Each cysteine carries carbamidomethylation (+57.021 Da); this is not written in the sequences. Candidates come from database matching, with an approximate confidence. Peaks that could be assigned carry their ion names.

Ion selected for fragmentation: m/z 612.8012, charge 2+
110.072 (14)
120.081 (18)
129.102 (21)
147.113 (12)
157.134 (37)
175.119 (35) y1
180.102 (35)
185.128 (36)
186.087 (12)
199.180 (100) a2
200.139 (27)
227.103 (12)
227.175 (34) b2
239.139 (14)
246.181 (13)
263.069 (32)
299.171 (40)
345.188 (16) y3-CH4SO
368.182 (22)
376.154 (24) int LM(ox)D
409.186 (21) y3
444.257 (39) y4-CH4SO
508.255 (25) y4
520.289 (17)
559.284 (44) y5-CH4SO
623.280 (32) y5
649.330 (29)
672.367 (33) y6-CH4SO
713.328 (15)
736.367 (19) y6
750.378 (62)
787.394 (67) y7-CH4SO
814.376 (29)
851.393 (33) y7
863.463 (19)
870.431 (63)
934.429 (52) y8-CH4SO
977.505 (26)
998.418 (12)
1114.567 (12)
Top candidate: LLM(ox)DLDVSM(ox)R, probability 99%
Mods: oxidation on M3 and oxidation on M9 | Elemental formula: C50H89N13O18S2 | Precursor mass error: -0.9 ppm | Backbone bonds with an ion: 7 of 9

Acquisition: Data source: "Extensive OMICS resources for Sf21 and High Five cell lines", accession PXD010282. The study's record names Spodoptera frugiperda and Trichoplusia ni. Experimental condition: strain: Sf21; material: cells; extract: tryptic peptides, high pH reversed-phase prefractionated; method: MaxQuant Andromeda peak list, HCD FTMS. Digestion: trypsin. Processing: isotope clusters collapsed and converted to charge 1; other peaks left as measured.